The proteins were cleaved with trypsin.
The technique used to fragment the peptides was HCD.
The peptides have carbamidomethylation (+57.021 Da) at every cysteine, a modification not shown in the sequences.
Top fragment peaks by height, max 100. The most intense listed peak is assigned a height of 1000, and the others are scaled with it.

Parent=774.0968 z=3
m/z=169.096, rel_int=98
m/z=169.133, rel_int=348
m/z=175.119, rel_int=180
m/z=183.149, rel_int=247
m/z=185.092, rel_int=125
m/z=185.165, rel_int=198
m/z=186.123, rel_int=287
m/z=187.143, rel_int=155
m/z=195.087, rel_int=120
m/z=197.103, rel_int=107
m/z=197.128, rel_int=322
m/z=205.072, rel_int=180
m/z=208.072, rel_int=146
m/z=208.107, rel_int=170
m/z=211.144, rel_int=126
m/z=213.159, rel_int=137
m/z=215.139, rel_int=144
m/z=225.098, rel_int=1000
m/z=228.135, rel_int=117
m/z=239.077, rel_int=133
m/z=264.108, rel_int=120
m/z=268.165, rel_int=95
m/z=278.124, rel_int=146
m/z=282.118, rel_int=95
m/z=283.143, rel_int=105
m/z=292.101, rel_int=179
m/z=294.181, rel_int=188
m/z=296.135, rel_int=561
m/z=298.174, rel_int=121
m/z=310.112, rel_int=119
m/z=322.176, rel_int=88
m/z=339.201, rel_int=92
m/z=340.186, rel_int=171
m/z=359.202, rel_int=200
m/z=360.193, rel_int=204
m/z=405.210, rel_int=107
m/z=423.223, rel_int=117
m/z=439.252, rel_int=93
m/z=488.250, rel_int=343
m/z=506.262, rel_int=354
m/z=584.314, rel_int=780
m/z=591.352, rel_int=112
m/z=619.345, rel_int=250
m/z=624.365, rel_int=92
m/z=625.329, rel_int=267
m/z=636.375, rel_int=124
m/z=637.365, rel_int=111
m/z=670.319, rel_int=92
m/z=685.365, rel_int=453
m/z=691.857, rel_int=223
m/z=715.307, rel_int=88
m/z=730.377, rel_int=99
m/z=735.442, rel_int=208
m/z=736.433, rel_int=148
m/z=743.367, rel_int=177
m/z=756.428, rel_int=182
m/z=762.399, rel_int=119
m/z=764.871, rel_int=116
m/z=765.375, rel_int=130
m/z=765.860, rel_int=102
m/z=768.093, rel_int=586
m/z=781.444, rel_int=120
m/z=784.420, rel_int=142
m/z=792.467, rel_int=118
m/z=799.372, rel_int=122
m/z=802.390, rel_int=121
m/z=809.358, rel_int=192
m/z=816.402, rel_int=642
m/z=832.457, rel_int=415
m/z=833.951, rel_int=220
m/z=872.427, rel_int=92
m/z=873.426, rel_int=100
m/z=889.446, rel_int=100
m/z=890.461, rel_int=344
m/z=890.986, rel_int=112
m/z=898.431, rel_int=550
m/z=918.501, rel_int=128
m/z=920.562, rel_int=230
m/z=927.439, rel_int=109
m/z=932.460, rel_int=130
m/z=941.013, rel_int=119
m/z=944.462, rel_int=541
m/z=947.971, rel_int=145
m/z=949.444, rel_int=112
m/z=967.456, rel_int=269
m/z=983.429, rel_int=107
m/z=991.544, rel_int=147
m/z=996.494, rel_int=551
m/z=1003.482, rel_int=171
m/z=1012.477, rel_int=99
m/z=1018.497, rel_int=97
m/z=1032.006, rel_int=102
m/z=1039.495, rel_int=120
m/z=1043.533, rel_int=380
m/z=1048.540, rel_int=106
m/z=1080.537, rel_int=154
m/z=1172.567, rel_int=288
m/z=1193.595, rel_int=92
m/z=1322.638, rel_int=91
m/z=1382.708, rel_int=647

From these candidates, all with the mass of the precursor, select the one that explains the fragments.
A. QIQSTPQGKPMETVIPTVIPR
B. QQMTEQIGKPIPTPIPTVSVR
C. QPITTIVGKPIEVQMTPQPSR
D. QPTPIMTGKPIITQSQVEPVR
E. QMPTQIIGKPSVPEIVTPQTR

QPITTIVGKPIEVQMTPQPSR, candidate C. The counts of b and y ions that match are 1 for A, 1 for B, 15 for C, 3 for D and 1 for E.

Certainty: very strong
Matched peaks: {"584.314": "y5+", "1382.708": "y12+", "816.402": "y7+", "768.093": "precursor-H2O+++", "944.462": "y8+", "685.365": "y6+", "1043.533": "y9+", "1172.567": "y10+", "920.562": "b9-H2O+", "691.857": "y12++", "833.951": "y15++", "735.442": "b7-H2O+", "359.202": "y3+", "175.119": "y1+", "340.186": "PIE internal", "208.107": "b2-H2O+", "736.433": "b7-NH3+", "991.544": "y18++", "784.420": "y14++", "636.375": "b6-H2O+", "799.372": "y7-NH3+", "941.013": "y17++", "792.467": "b8-H2O+", "423.223": "b4-NH3+", "637.365": "b6-NH3+", "927.439": "y8-NH3+", "439.252": "PIEV internal", "339.201": "b3+", "322.176": "b3-NH3+"}